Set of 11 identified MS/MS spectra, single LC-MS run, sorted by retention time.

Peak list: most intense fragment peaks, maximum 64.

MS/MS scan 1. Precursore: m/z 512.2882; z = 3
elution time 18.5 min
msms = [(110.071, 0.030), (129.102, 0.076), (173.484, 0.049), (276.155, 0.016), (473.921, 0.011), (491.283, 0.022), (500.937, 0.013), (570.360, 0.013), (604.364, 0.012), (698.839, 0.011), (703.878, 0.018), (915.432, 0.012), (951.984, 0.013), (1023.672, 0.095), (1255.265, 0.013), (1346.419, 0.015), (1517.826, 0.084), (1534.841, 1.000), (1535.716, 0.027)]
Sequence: KKDKNTDTLSKKE (0.90)
Formula: C64H115N19O24
Explained intensity: 75%
Backbone bonds with an ion: 5 of 12
Order taken from the database: D3-T8, S10-K11, K12-E13
Annotation: 129.10 is b2^2; 276.16 is y2; 491.28 is y4; 604.36 is y5; 703.88 is y12^2; 1534.84 is prec

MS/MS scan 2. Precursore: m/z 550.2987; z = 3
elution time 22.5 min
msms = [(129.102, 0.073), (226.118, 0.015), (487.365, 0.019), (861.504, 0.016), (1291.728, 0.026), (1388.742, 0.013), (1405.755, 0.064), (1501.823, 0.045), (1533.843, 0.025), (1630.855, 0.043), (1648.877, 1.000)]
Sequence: DKNTDTLSKKELKE (0.90)
Formula: C69H121N19O27
Explained intensity: 87%
Backbone bonds with an ion: 4 of 13
Order taken from the database: N3-L7, S8-K13
Annotation: 226.12 is b2-H2O; 861.50 is y7; 1405.76 is y12; 1501.82 is b13; 1533.84 is y13; 1648.88 is prec

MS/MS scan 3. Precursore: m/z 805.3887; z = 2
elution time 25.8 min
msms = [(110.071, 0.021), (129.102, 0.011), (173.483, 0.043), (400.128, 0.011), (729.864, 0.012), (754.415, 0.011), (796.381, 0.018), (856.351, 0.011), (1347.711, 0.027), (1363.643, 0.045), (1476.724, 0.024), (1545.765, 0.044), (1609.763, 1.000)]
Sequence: M[+15.9949]DHLDIDHNKKID (0.90)
Formula: C67H108N20O24S
Explained intensity: 92%
Backbone bonds with an ion: 5 of 12
Order taken from the database: M1-D2, L4-D7, H8-K11
Annotation: 110.07 is immonium H; 400.13 is b3; 729.86 is b12-H2O^2; 754.42 is y6; 796.38 is prec-H2O^2; 856.35 is b7; 1347.71 is y11; 1363.64 is b11; 1476.72 is b12; 1609.76 is prec

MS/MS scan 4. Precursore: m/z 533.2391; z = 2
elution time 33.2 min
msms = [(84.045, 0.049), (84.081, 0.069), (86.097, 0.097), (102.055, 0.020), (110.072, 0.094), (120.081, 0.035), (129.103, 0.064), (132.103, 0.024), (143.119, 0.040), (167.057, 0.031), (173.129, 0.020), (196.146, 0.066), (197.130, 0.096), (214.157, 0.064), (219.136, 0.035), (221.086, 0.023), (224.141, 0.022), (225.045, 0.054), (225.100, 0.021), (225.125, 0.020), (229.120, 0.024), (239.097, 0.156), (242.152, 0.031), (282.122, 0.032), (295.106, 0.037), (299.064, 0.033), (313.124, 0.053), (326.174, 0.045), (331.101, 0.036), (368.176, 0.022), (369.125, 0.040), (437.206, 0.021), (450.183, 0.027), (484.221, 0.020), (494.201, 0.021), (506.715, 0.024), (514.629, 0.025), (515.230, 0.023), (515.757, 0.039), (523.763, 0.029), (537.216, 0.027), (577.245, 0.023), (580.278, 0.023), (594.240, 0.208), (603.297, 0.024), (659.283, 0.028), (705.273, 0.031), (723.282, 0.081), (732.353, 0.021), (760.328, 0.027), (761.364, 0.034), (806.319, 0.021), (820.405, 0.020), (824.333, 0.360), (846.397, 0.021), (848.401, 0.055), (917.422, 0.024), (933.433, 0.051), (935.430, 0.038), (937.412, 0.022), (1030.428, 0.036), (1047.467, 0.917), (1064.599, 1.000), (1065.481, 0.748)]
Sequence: QLTEGSHFM[+15.9949] (0.99)
Formula: C45H68N12O16S
Explained intensity: 39%
Backbone bonds with an ion: 7 of 8
Order taken from the database: F8-M9
Annotation: 84.05 is immonium E-H2O; 86.10 is immonium L/I; 102.06 is immonium E; 110.07 is immonium H; 120.08 is immonium F; 214.16 is a2; 224.14 is b2-H2O; 225.13 is b2-NH3; 242.15 is b2; 282.12 is int GSH; 313.12 is y2; 326.17 is b3-NH3; 368.18 is b7-H2O^2; 450.18 is y3; 537.22 is y4; 594.24 is y5; 659.28 is y6-CH4SO; 705.27 is y6-H2O; 723.28 is y6; 760.33 is y7-CH4SO; 806.32 is y7-H2O; 824.33 is y7; 937.41 is y8; 1065.48 is prec

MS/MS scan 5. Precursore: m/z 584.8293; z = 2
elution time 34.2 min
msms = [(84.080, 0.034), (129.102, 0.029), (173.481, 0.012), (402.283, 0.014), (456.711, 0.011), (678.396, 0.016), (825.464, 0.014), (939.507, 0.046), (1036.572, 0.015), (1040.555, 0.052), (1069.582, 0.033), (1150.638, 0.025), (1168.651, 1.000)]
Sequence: KTNFFEKRV (0.90)
Formula: C54H85N15O14
Explained intensity: 90%
Backbone bonds with an ion: 5 of 8
Order taken from the database: F5-E6, K7-V9
Annotation: 84.08 is immonium K-NH3; 402.28 is y3; 678.40 is y5; 825.46 is y6; 939.51 is y7; 1040.56 is y8; 1168.65 is prec

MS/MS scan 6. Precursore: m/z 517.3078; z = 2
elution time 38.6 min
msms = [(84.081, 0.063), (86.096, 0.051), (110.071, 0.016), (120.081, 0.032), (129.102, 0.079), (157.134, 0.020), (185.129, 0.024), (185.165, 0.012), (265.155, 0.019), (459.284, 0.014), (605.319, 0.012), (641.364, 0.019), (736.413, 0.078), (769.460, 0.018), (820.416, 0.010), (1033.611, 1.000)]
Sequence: KQVGEVKFV (0.90)
Formula: C48H80N12O13
Explained intensity: 78%
Backbone bonds with an ion: 2 of 8
Order taken from the database: K1-V6, F8-V9
Annotation: 84.08 is immonium K-NH3; 120.08 is immonium F; 265.16 is y2; 641.36 is b6; 769.46 is b7; 1033.61 is prec

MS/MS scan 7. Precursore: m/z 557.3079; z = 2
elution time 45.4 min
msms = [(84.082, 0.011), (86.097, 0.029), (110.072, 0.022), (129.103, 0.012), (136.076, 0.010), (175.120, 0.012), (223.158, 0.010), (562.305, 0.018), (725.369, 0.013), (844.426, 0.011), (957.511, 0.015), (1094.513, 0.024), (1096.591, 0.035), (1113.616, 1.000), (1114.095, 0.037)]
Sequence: RLYEYITR (0.90)
Formula: C51H80N14O14
Explained intensity: 88%
Backbone bonds with an ion: 5 of 7
Order taken from the database: Y3-E4, I6-T7
Annotation: 86.10 is immonium L/I; 136.08 is immonium Y; 175.12 is y1; 562.31 is b4; 725.37 is b5; 844.43 is y6; 957.51 is y7; 1113.62 is prec

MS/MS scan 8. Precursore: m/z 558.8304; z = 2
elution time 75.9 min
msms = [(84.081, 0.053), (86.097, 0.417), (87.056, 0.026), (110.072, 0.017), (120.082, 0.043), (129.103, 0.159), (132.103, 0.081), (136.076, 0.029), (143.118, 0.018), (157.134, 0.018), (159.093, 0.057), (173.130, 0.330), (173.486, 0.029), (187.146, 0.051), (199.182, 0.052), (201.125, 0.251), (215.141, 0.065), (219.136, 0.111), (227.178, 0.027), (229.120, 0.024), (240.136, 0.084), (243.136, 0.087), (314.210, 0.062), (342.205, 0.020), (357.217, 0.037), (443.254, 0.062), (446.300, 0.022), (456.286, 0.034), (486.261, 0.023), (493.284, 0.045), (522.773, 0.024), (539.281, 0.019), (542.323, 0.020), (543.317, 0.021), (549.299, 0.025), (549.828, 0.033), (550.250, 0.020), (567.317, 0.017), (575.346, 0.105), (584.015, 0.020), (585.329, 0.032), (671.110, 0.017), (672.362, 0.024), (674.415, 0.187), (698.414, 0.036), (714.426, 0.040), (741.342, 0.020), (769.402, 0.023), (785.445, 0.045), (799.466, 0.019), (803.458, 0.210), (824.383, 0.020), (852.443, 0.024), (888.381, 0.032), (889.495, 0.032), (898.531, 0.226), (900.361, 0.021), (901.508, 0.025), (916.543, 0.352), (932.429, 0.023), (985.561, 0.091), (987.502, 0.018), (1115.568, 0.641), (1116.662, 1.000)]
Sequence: SLLEVEKVSL (0.99)
Formula: C50H89N11O17
Explained intensity: 71%
Backbone bonds with an ion: 8 of 9
Order taken from the database: S1-L2
Annotation: 84.08 is immonium K-NH3; 86.10 is immonium L/I; 132.10 is y1; 173.13 is a2; 199.18 is int LL-CO; 201.13 is b2; 215.14 is int LE-CO; 219.14 is y2; 227.18 is int LL; 229.12 is int EV; 243.14 is int LE; 314.21 is b3; 342.21 is int LEV; 357.22 is int VEK; 443.25 is b4; 446.30 is y4; 456.29 is int VEKV; 486.26 is int EVEK; 493.28 is b9^2; 542.32 is b5; 549.83 is prec-H2O^2; 575.35 is y5; 674.42 is y6; 785.45 is y7-H2O; 799.47 is b7; 803.46 is y7; 898.53 is b8; 916.54 is y8; 985.56 is b9; 1116.66 is prec

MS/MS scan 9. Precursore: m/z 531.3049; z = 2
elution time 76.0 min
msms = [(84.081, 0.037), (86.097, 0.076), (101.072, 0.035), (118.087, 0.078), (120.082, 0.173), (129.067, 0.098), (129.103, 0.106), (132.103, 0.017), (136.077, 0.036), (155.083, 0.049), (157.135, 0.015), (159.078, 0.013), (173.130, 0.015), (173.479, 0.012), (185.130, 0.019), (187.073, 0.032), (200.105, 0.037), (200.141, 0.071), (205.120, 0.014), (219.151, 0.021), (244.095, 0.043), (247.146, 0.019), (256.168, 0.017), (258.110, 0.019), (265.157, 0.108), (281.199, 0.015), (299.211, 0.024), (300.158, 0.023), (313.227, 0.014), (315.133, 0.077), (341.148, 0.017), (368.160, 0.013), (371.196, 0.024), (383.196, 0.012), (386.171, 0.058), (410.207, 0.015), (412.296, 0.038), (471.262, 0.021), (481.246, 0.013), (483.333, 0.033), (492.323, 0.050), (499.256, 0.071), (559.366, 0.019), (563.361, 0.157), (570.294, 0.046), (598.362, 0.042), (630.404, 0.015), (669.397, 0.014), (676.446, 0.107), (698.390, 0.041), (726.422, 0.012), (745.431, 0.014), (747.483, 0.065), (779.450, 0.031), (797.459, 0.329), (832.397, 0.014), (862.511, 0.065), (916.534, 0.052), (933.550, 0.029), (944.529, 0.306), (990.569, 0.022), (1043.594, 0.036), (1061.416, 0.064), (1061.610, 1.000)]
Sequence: AGADALAKVFV (0.99)
Formula: C49H80N12O14
Explained intensity: 86%
Backbone bonds with an ion: 10 of 10
Order taken from the database: none
Annotation: 84.08 is immonium K-NH3; 86.10 is immonium L/I; 101.07 is a2; 118.09 is y1; 120.08 is immonium F; 129.07 is b2; 157.14 is int AL-CO; 159.08 is int AD-CO; 185.13 is int AL; 187.07 is int AD; 200.11 is b3; 200.14 is int AK; 244.10 is int GAD; 247.15 is y2-H2O; 256.17 is int ALA; 258.11 is int ADA; 265.16 is y2; 299.21 is int AKV; 300.16 is int DAL; 313.23 is int LAK; 315.13 is b4; 368.16 is b5-H2O; 371.20 is int ADAL; 386.17 is b5; 412.30 is int LAKV; 471.26 is a6; 481.25 is b6-H2O; 492.32 is y4; 499.26 is b6; 563.36 is y5; 570.29 is b7; 676.45 is y6; 698.39 is b8; 747.48 is y7; 779.45 is b9-H2O; 797.46 is b9; 862.51 is y8; 916.53 is a10; 933.55 is y9; 944.53 is b10; 990.57 is y10; 1061.61 is prec

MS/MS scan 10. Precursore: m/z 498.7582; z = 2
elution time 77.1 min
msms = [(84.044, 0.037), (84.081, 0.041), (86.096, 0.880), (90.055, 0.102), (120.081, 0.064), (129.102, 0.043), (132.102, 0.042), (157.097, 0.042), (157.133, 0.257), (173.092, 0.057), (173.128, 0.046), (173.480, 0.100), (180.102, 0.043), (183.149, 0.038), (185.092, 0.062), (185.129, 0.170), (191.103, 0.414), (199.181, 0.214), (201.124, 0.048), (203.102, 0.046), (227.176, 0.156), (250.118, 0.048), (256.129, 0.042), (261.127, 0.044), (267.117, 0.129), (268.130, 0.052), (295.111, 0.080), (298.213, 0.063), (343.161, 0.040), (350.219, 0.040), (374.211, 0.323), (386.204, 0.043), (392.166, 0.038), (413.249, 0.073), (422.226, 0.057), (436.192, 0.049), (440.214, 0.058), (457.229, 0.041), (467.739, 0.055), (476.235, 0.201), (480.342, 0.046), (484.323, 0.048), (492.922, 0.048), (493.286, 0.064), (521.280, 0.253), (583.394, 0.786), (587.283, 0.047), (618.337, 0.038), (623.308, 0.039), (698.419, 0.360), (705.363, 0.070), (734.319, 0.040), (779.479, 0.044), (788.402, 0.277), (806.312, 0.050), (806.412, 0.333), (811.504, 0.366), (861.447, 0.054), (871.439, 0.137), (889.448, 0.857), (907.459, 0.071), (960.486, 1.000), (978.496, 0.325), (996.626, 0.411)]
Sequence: LLM[+15.9949]FPSTTA (0.99)
Formula: C45H73N9O14S
Explained intensity: 48%
Backbone bonds with an ion: 7 of 8
Order taken from the database: none
Annotation: 86.10 is immonium L/I; 90.06 is y1; 120.08 is immonium F; 157.10 is int PS-CO; 173.09 is y2-H2O; 185.09 is int PS; 191.10 is y2; 199.18 is a2; 203.10 is int TT; 227.18 is b2; 261.13 is int LM[+15.9949]; 267.12 is int M[+15.9949]F-CO; 295.11 is int M[+15.9949]F; 374.21 is b3; 392.17 is int M[+15.9949]FP; 476.24 is y5; 493.29 is a4; 521.28 is b4; 618.34 is b5; 623.31 is y6; 705.36 is b6; 788.40 is b7-H2O; 806.41 is b7; 889.45 is b8-H2O; 907.46 is b8

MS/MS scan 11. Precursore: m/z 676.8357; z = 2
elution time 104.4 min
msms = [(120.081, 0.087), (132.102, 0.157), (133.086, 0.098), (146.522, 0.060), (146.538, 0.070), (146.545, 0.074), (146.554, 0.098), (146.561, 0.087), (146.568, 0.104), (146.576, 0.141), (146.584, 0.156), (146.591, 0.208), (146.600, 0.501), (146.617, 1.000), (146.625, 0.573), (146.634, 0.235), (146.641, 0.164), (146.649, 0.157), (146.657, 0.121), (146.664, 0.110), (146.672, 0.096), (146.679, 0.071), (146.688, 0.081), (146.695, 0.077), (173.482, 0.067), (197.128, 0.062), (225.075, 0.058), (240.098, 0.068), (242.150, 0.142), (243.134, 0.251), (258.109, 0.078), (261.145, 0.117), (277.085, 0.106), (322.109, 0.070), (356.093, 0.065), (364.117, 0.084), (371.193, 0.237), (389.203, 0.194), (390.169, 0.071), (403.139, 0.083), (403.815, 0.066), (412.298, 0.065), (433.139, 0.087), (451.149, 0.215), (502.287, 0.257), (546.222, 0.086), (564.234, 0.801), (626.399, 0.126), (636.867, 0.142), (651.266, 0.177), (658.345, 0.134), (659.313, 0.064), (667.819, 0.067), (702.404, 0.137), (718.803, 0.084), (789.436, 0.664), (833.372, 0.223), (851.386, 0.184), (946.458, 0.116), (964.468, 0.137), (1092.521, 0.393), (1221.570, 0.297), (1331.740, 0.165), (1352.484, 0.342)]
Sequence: SSM[+15.9949]EISSILQEL (0.99)
Formula: C56H97N13O23S
Explained intensity: 47%
Backbone bonds with an ion: 8 of 11
Order taken from the database: S1-M3, S7-I8
Annotation: 132.10 is y1; 242.15 is int LQ; 243.13 is y2-H2O; 258.11 is b3-CH4SO; 261.15 is y2; 277.09 is int M[+15.9949]E; 322.11 is b3; 364.12 is int SM[+15.9949]E; 371.19 is y3-H2O; 389.20 is y3; 390.17 is int M[+15.9949]EI; 433.14 is b4-H2O; 451.15 is b4; 502.29 is y4; 546.22 is b5-H2O; 564.23 is b5; 651.27 is b6; 702.40 is y6; 789.44 is y7; 833.37 is b8-H2O; 851.39 is b8; 946.46 is b9-H2O; 964.47 is b9; 1092.52 is b10; 1221.57 is b11

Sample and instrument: Sample organism: Homo sapiens. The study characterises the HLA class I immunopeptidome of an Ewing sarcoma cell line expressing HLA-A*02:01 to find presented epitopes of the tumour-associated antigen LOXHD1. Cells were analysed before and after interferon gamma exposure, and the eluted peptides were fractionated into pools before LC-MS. The sample: run type: fraction series; strain: SK-N-MC expressing HLA-A*02:01; material: cells; health: Ewing sarcoma; treatment: untreated; extract: HLA class I peptides (bb7.2 immunoprecipitation); fraction: 7. No protease step here; the peptides were measured undigested. The instrument used was Orbitrap Fusion.